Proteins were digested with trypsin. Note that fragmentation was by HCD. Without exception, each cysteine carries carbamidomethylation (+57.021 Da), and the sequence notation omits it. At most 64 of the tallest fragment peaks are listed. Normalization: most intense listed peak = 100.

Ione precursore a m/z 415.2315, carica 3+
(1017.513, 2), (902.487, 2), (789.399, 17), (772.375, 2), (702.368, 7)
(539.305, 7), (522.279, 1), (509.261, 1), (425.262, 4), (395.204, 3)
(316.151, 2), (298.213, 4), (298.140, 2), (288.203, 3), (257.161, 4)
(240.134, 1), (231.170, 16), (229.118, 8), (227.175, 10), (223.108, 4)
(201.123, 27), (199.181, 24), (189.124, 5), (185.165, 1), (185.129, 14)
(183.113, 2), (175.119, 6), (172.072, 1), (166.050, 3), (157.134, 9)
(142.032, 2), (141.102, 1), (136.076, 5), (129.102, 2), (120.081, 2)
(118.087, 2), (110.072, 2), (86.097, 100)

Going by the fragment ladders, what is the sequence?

Precursor m/z 415.2315, charge 3+, neutral mass 1242.673 Da.

y ladder from the C-terminus, baseline water + proton = 19.018:
y1 175.119: +156.101 = R
y2 288.203: +113.084 = L/I
y3 425.262: +137.059 = H
y4 539.305: +114.043 = N
y5 702.368: +163.063 = Y
y6 789.399: +87.031 = S
y7 902.487: +113.088 = L/I
y8 1017.513: +115.026 = D
Final y -> MH+: 226.17 = maybe L/I + L/I

These singly charged ions give only part of the sequence: <226.17>DLSYNHLR. L = Leu or Ile.

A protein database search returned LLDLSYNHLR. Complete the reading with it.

LL accounts for the 226.17 gap (calc. 226.168).
Whole peptide: calculated 1242.672 Da, measured 1242.673.

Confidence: 99%
Assignments: imm(L/I) 86.097; internal LS 201.123; a2 199.181; y6 789.399; b2 227.175; internal LD 229.118; y4 539.305; y5 702.368; y1 175.119; imm(Y) 136.076; y3 425.262; y2 288.203; y6++ 395.204; internal LS-H2O 183.113; imm(H) 110.072; y7 902.487; y6-NH3 772.375; y8 1017.513; internal DLS-H2O 298.140; internal DLS 316.151; y4-NH3 522.279; y8++ 509.261